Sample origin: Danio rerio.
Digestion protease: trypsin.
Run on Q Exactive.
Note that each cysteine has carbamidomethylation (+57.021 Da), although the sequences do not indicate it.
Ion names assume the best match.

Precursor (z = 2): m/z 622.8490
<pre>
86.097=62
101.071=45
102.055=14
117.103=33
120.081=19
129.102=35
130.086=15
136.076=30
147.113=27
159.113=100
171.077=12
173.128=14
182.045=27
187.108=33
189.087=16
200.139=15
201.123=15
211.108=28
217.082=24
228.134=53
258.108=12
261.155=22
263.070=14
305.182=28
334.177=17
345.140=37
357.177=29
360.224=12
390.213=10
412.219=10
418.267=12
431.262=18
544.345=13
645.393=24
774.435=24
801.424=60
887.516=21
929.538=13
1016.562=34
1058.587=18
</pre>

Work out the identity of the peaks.
y(1): 147.113
y(2): 261.155
y(3): 360.224
y(4): 431.262
y(5): 544.345
y(9): 929.538
y(10): 1058.587
b(2): 187.108
y(1)-H2O: 129.102
y(1)-NH3: 130.086
a(2): 159.113
immonium L/I: 86.097
immonium Q: 101.071
immonium E: 102.055

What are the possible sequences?
1. SVEGSLQLAVNK (0.95)
Likely also present: VQELEGGLISAK, 2+, precursor 622.35. Ions: b(2) 228.134, y(3) 305.182, b(3) 357.177, y(4) 418.267, y(7) 645.393, y(8) 774.435, y(9) 887.516, y(10) 1016.562